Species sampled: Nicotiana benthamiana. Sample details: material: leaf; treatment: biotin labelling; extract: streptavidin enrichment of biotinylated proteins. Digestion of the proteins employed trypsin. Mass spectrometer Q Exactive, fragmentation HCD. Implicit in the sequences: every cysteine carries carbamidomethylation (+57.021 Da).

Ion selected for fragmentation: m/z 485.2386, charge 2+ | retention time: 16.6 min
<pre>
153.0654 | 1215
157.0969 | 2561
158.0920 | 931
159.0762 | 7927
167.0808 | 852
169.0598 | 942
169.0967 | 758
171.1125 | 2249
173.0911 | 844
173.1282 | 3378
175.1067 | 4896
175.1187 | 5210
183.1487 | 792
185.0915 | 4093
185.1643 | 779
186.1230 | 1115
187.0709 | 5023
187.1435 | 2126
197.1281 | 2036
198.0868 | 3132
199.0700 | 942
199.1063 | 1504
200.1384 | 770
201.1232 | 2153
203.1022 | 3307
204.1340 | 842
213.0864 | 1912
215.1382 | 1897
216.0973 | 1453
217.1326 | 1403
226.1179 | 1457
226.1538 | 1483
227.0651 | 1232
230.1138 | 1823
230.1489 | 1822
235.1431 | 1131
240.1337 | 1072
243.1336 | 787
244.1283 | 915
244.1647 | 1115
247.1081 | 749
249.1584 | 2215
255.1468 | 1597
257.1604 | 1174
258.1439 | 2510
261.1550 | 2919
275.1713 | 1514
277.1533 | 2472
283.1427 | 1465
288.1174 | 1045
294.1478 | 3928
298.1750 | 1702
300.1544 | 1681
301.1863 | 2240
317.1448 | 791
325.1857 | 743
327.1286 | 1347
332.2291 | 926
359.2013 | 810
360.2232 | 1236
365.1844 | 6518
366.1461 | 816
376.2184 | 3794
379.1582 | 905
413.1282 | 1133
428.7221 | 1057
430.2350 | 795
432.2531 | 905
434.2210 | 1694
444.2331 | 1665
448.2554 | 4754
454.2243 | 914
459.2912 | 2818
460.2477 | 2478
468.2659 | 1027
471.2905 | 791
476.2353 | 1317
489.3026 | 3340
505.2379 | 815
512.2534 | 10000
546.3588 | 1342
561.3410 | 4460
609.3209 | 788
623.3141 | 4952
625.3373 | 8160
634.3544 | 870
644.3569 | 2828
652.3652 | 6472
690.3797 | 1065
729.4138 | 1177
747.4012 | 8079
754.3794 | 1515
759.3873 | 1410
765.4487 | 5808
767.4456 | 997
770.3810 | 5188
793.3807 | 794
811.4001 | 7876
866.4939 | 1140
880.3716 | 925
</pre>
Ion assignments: y2 = 294.15, y3 = 365.18, y4 = 512.25, y5 = 625.34, y6 = 754.38, y7 = 811.40, b2 = 159.08, b3 = 216.10, y2-CH4SO = 230.15, y3-CH4SO = 301.19, y4-CH4SO = 448.26, y5-CH4SO = 561.34, y6-CH4SO = 690.38, y7-CH4SO = 747.40, b3-H2O = 198.09, b4-H2O = 327.13, prec-H2O^2+ = 476.24, internal TGE = 288.12, internal GEL = 300.15, internal FAM[Oxidation] = 366.15
Candidates:
1) GTGELFAM[Oxidation]K (prob. 99%)
Modifications: oxidation on M8
Formula: C42H68N10O14S
Explained intensity: 35%
Bond coverage: 6 of 8
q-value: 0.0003
Residues the ladder does not order: G1-T2, M8-K9
Likely interfering peptide: TTLYLTQK, 2+, precursor 484.28. Ions: b2 = 203.10, y2 = 275.17, y3 = 376.22, y4 = 489.30, y5 = 652.37, y6 = 765.45, y7 = 866.49